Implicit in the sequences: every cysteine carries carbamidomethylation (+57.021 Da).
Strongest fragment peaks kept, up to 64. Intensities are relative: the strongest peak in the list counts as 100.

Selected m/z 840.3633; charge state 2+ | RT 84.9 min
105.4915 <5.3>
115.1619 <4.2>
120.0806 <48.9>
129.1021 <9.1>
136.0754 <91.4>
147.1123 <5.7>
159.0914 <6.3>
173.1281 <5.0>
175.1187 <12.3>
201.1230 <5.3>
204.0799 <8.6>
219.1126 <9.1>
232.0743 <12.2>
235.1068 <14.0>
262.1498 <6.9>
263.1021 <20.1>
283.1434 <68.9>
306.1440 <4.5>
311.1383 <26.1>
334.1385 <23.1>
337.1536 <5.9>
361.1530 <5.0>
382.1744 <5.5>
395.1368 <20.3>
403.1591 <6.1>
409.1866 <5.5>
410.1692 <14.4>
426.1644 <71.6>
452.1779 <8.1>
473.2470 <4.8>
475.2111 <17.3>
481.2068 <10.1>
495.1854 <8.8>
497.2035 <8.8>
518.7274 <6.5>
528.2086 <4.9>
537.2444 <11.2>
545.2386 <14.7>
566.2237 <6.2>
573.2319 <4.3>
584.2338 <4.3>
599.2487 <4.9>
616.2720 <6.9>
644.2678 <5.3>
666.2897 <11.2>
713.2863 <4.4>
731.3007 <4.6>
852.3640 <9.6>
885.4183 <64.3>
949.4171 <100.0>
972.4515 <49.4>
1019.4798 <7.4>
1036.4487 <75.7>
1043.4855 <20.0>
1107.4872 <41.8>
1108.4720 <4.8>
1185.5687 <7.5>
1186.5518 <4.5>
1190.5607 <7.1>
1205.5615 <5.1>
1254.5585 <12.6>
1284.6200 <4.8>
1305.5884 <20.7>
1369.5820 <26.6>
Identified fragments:
175.1187: y1 +R
262.1498: y2 +S
409.1866: y3 +M(ox)
537.2444: y4 +Q
666.2897: y5 +E
852.3640: y6 +W
949.4171: y7 +P
475.2111: y7²⁺
1036.4487: y8 +S
518.7274: y8²⁺
1107.4872: y9 +A
1254.5585: y10 +F
1369.5820: y11 +D
311.1383: b2 +YF
426.1644: b3 +D
573.2319: b4 +F
644.2678: b5 +A
731.3007: b6 +S
473.2470: y4-CH4SO
885.4183: y7-CH4SO
972.4515: y8-CH4SO
1043.4855: y9-CH4SO
545.2386: y9-H2O²⁺
1190.5607: y10-CH4SO
1305.5884: y11-CH4SO
713.2863: b6-H2O
283.1434: a2
616.2720: a5
219.1126: internal FA
235.1068: internal FD-CO
263.1021: internal FD
306.1440: internal FAS
334.1385: internal DFA
410.1692: internal FDF
481.2068: internal FDFA
120.0806: imm F
136.0754: imm Y
159.0914: imm W
Peptide call: YFDFASPWEQM(ox)SR (firm)
Modified residues: oxidation on M11
Formula: C77H102N18O23S
Matched intensity: 84%
Organism: Marchantia polymorpha
Neutral mass: 1678.712 Da

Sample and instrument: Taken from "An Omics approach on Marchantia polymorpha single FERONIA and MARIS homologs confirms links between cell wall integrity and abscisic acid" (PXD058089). Sample origin: Marchantia polymorpha. The sample: run type: fraction series; material: thallus with rhizoids; pooled conditions: Tak-1, Tak-2, Mpfer-1, Mpmri-1; extract: strong cation exchange fractionation; fraction: SCX fraction 8. Digestion enzyme: trypsin. Mass spectrometer Q Exactive Plus, fragmentation HCD.